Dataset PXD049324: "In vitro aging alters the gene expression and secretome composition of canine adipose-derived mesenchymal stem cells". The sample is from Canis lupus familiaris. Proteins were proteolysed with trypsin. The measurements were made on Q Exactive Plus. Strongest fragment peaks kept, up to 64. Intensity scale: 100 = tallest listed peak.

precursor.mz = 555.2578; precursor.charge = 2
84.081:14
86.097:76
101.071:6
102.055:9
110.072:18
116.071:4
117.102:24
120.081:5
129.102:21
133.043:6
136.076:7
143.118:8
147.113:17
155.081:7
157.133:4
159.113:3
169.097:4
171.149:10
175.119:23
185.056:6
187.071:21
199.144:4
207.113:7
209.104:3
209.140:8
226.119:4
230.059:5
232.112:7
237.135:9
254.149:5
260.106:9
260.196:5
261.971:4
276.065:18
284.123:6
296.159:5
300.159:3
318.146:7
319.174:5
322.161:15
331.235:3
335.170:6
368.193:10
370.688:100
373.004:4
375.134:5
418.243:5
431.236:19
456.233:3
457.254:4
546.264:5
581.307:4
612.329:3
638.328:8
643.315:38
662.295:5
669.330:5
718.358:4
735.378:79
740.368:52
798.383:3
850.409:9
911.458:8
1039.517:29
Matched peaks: 133.043 [imm(C(cam))], 136.076 [imm(Y)], 175.119 [y1], 232.112 [a2], 260.106 [b2], 318.146 [PGY internal], 319.174 [y3], 368.193 [y7^2], 375.134 [b3], 418.243 [y4], 581.307 [y5], 638.328 [y6], 718.358 [y7-17], 735.378 [y7], 850.409 [y8]
Assignment: VC[Carbamidomethyl]DPGYVGSR
Confidence: confident, 99%
Bond coverage: 7 of 9
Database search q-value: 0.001
Protein match: Laminin subunit beta-1 (LAMB1, A0A8C0PGS7)
Location: 1086-1095
Species: Canis lupus
Termini: one end was not made by the enzyme